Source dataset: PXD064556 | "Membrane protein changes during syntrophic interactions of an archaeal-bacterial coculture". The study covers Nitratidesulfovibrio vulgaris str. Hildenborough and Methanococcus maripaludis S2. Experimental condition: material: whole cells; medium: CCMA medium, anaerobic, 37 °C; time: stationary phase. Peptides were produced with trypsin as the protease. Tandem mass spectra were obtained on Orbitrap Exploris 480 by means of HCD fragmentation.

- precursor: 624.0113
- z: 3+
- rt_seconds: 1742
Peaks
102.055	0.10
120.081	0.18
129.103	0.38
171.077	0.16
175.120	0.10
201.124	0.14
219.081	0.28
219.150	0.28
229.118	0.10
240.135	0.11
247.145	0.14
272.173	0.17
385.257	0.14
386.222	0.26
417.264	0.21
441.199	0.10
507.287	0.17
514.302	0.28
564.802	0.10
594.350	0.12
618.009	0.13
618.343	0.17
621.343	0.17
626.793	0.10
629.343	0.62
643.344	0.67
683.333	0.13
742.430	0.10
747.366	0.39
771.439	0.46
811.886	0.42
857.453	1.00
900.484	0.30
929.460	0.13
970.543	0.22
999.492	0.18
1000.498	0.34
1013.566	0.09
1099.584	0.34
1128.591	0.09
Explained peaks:
102.055 → imm. E
120.081 → imm. F
175.120 → y1+
201.124 → int(DI-CO)
229.118 → int(DI)
272.173 → y2+
385.257 → y3+
386.222 → y6++
417.264 → b3+
441.199 → int(PDID)
507.287 → y8++
514.302 → y4+
564.802 → y9++
618.009 → precursor-H2O+++
618.343 → precursor-H2O+++ M+1
621.343 → y10++
629.343 → b5+
643.344 → y5+
742.430 → b6+
771.439 → y6+
857.453 → b7+
900.484 → y7+
970.543 → b8+
1013.566 → y8+
1099.584 → b9+
1128.591 → y9+
Peptide call: RFLPDIDLEKEEIPR (confidence 0.99)
Modified residues: none | Formula: C84H136N22O26 | Theoretical neutral mass: 1868.9996 Da | Precursor error: +6.7 ppm | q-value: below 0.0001 | From protein: CDC48 cell division cycle protein family member (MMP0176, Q6M0U2) | Protein's organism: Methanococcus maripaludis | Order taken from the database: R1-L3, P4-D5